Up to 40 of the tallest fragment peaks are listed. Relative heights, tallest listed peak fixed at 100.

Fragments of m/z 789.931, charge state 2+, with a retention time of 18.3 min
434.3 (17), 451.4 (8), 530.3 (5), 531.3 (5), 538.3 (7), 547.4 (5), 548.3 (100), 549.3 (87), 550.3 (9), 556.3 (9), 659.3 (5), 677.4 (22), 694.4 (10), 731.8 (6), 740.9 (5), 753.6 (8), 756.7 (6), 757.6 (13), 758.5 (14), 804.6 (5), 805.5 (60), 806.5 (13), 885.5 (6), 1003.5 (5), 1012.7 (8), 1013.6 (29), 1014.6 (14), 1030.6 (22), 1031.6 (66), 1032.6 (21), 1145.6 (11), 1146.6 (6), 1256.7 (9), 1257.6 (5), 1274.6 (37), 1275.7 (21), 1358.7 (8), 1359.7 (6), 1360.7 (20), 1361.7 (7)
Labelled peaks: y1 at 451.4 | y2 at 548.3 | y6 at 1030.6 | y7 at 1145.6 | b1 at 434.3 | b4 at 805.5 | b6 at 1031.6 | y2-H2O at 530.3 | y6-NH3 at 1013.6 | b2-H2O at 531.3 | b3-H2O at 659.3 | a6 at 1003.5 | b3 or y3 at 677.4 | b4 iso1 at 806.5 | y6-NH3 iso1 at 1014.6 | b6 iso1 at 1032.6 | y7 iso1 at 1146.6
Peptide matches:
#1 (+304.21)-EDQQPEPK(+304.21): 0.99
Modifications: an iTRAQ 8-plex tag on the N-terminus and an iTRAQ 8-plex tag on K8
Formula: C54[13C]14H111N17[15N]2O23
Calculated monoisotopic mass: 1577.8511 Da
Cleavages seen: 5 of 7
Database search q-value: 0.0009
Protein: Small ArfGAP 1 (Smap1, A0ABK0L9X6)
Precursor neutral mass: 1577.847 Da

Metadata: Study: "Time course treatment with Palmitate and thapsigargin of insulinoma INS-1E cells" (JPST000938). Species: Rattus rattus. Proteolysis: trypsin. The instrument was LTQ Orbitrap Velos, and the fragmentation method was CID. Expect fragment mass errors of up to 0.5 m/z.